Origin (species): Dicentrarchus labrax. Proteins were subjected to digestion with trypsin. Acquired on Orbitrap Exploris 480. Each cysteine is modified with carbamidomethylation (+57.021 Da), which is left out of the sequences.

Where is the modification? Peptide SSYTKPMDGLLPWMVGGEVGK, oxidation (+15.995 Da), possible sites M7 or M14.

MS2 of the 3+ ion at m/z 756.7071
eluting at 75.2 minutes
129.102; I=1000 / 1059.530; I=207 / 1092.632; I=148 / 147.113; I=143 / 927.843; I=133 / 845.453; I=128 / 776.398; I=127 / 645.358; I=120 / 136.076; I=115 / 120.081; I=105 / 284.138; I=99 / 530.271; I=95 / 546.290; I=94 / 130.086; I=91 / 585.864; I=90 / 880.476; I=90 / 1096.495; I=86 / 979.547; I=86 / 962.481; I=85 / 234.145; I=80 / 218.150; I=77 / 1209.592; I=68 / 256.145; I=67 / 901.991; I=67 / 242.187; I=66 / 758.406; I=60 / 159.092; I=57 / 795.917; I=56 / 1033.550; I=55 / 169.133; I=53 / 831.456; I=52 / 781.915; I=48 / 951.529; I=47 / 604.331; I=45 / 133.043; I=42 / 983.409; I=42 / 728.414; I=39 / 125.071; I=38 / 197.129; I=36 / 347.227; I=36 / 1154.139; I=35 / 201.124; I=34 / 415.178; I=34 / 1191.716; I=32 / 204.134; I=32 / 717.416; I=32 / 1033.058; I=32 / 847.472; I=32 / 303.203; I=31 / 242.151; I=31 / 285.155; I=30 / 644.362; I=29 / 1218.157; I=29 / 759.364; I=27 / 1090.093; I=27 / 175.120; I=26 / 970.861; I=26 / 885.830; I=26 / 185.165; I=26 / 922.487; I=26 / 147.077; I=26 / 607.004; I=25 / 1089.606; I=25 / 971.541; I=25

M7 is the modified position, so the peptide reads SSYTKPM[+15.9949]DGLLPWMVGGEVGK. y(10)++ at 530.271, y(8) at 776.398 and y(10) at 1059.530 can be explained by M7 but not by M14.

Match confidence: confident, 99%
Peak identities:
m/z 147.113: y(1)
m/z 204.134: y(2)
m/z 303.203: y(3)
m/z 546.290: y(6)
m/z 645.358: y(7)
m/z 776.398: y(8)
m/z 962.481: y(9)
m/z 1059.530: y(10)
m/z 530.271: y(10)++
m/z 284.138: b(5)++
m/z 983.409: b(9)
m/z 1096.495: b(10)
m/z 1209.592: b(11)
m/z 129.102: y(1)-H2O
m/z 130.086: y(1)-NH3
m/z 759.364: y(8)-NH3
m/z 147.077: a(2)
m/z 415.178: int(PWM)
m/z 136.076: immonium Y
m/z 159.092: immonium W